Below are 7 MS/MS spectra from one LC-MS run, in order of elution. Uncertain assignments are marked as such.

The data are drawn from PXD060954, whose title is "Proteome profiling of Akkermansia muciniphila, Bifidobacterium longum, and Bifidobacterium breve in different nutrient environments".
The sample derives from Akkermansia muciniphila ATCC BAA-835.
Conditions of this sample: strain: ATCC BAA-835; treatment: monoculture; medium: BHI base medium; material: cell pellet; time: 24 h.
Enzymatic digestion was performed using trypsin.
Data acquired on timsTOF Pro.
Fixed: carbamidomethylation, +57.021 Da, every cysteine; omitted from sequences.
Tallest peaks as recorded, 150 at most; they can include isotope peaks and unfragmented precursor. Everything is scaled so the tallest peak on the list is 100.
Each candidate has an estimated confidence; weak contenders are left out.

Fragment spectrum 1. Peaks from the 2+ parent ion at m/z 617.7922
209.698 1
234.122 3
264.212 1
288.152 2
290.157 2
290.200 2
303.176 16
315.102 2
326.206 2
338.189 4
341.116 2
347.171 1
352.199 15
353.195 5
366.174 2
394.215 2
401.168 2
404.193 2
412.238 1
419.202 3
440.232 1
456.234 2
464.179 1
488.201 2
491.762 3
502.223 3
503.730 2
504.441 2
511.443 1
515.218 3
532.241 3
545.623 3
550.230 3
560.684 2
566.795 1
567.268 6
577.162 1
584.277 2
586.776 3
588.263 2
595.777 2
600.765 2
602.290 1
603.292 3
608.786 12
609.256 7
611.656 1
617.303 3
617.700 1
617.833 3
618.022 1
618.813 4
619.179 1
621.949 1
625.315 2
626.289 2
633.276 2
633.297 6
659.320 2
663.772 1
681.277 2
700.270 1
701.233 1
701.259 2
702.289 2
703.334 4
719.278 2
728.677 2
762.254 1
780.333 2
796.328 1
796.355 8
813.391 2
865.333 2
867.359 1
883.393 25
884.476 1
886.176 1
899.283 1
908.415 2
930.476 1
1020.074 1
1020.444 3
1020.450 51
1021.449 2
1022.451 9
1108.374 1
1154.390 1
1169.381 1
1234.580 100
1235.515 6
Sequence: not identified

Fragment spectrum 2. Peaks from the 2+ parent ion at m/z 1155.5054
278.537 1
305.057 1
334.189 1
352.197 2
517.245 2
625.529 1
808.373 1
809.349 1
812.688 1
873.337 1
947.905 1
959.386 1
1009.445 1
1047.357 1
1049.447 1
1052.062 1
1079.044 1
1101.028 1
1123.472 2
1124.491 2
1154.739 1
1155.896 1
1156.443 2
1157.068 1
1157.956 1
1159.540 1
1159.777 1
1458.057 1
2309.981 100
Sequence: unassigned

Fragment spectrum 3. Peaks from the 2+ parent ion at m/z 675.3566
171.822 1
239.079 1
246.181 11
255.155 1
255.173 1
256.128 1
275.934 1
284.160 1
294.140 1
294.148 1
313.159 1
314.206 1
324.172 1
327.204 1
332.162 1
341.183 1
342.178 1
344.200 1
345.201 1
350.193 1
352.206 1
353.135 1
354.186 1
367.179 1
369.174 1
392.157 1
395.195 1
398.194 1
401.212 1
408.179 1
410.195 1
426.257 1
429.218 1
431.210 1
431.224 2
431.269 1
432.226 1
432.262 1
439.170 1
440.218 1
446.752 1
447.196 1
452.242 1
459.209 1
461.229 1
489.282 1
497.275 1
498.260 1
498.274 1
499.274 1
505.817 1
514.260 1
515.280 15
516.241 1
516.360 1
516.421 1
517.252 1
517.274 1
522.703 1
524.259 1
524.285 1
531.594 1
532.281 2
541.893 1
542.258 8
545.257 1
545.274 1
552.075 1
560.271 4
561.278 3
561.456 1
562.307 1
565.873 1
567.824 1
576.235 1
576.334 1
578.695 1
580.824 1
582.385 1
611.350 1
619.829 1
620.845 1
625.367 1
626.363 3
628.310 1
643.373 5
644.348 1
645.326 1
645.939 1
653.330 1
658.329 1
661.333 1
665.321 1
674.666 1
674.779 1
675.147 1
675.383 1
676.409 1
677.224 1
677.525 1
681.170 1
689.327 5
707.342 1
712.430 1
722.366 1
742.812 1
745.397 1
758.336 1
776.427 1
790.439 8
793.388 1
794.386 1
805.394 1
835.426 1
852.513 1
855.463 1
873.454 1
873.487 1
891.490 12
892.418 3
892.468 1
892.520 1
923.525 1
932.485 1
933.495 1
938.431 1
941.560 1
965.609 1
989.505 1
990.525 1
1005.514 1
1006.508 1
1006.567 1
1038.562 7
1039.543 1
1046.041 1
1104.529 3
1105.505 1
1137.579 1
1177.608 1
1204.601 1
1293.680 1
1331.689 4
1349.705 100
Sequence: EYPGLKFAAEPK (toss-up, 50%)
Marked peaks:
prec	1349.705
y5	515.280
y7	790.439
b5-H2O	542.258
b5	560.271
b5 13C	561.278
y6-NH3	645.326
b10-NH3^2	545.274
y5-H2O	497.275
y5-NH3	498.260
b4	447.196
y6-H2O	644.348
b7	835.426

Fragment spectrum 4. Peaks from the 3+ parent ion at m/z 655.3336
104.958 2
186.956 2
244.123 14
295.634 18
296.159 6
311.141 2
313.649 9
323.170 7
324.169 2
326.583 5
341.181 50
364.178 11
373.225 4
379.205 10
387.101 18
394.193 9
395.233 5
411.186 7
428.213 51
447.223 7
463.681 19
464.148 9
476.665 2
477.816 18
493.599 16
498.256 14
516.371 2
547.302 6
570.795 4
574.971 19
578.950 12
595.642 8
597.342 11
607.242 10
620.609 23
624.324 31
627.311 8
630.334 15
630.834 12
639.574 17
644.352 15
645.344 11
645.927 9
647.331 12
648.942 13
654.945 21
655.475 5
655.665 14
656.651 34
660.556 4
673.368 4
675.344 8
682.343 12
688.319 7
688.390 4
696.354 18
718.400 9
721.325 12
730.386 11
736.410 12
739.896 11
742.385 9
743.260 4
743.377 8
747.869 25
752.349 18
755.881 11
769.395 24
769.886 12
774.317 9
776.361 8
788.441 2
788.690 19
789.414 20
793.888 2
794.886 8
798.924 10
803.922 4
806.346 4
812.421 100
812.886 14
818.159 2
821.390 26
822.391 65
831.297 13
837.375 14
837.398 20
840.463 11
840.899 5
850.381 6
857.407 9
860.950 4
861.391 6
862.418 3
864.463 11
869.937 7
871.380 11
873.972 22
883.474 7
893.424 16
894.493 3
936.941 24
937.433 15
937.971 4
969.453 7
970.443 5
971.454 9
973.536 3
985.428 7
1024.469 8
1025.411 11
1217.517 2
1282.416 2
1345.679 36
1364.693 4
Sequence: no reliable match

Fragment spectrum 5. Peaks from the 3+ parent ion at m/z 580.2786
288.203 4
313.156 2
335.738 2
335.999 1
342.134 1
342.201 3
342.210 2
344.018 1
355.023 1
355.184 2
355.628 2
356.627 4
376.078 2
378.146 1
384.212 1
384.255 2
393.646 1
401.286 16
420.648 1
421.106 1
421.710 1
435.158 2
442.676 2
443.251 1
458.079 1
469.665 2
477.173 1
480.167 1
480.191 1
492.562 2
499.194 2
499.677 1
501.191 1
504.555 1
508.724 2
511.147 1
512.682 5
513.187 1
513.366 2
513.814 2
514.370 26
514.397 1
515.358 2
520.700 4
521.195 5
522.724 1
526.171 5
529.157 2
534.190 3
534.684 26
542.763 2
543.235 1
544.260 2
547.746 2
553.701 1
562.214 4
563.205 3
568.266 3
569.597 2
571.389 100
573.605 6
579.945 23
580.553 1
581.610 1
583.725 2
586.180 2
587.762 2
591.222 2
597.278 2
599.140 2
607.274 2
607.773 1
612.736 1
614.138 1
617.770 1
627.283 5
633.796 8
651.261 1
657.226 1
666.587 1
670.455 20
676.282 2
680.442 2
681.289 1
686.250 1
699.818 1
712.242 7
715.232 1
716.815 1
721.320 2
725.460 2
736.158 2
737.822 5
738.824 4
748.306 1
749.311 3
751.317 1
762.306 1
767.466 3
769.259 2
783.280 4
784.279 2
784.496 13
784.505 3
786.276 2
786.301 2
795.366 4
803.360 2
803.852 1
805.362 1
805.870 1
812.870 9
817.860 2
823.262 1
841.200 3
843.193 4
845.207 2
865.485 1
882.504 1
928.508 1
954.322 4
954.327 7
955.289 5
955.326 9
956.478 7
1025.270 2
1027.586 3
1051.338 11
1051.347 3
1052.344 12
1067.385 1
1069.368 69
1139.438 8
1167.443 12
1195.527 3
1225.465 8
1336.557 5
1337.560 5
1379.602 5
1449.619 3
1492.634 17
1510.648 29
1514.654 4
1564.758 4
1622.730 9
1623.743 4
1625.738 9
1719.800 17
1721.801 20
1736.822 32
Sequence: none found

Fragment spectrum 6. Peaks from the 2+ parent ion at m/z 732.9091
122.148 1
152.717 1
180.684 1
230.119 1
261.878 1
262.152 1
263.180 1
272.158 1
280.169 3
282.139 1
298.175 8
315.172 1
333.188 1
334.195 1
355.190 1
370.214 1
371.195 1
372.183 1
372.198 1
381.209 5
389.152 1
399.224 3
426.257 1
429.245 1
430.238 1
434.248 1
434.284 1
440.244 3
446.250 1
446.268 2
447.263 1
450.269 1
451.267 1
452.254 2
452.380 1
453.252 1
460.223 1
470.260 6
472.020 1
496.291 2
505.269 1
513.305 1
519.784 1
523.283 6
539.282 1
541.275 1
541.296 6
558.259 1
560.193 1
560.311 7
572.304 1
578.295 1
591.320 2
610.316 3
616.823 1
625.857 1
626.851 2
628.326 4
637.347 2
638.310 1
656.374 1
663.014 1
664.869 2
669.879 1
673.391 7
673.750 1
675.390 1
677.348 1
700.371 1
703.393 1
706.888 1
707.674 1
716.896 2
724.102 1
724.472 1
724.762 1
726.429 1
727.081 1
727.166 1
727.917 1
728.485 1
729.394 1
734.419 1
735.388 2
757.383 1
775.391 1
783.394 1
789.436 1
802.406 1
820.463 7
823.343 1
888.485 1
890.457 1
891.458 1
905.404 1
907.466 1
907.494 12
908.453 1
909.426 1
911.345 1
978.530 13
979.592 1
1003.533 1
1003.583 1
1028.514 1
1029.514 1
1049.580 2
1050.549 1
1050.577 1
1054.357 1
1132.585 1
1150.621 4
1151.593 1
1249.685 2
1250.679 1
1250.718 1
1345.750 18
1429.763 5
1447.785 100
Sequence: unknown

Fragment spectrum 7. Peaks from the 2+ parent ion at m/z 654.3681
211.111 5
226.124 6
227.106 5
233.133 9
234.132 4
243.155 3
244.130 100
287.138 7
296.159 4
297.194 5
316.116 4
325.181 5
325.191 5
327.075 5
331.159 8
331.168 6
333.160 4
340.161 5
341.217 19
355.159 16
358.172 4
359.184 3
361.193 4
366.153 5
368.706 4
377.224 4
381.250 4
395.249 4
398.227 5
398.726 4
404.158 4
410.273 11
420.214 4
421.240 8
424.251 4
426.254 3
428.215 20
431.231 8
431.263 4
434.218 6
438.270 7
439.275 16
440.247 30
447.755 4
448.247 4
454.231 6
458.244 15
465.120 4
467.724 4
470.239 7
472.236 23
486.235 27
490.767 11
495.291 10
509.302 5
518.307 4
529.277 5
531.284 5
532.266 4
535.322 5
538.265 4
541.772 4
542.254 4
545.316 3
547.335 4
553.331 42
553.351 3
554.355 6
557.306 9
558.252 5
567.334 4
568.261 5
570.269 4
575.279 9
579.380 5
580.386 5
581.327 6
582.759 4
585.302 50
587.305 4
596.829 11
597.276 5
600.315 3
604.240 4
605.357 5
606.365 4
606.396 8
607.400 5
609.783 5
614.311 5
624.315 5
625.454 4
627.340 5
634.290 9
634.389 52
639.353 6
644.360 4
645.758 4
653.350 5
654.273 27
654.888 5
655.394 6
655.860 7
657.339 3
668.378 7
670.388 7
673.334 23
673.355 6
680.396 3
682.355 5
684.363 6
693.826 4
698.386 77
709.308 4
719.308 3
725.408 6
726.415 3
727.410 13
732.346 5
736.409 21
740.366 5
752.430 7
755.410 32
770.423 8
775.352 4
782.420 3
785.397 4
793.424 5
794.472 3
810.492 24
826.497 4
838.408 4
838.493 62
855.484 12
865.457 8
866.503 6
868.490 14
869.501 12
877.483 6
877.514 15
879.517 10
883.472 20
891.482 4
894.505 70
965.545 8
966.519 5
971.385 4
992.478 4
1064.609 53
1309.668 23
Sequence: no reliable match